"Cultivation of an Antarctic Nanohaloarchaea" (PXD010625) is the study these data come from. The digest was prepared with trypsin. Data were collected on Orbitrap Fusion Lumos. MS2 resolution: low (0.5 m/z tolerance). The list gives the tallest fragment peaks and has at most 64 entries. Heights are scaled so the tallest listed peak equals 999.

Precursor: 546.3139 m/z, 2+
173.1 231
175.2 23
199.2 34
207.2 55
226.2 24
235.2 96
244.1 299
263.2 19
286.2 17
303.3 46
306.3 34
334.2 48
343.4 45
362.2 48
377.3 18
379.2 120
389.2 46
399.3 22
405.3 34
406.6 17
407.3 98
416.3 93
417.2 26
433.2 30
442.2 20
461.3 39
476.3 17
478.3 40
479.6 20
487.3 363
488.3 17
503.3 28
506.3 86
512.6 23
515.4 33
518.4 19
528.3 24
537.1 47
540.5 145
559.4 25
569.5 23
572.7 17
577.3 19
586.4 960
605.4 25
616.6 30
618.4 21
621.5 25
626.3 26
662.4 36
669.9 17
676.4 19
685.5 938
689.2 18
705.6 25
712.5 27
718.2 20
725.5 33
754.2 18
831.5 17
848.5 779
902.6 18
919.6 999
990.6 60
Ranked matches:
- TAAYVVAIQR - almost certain, 99%
Formula: C49H82N14O14
Mass error: -0.2 ppm
Intensity explained: 81%
Cleavages seen: 9 of 9
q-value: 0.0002
Neutral mass: 1090.613 Da
Fragment annotation:
b2: 173.1
y1: 175.2
b3-18: 226.2
b3: 244.1
y2: 303.3
y6(2+): 343.4
a4: 379.2
b4-18: 389.2
y3-17: 399.3
b4: 407.3
y3: 416.3
y3 M+1: 417.2
a5: 478.3
y4: 487.3
b5: 506.3
y5-17: 569.5
y5: 586.4
b6: 605.4
b7: 676.4
y6: 685.5
y7: 848.5
y8: 919.6
y9: 990.6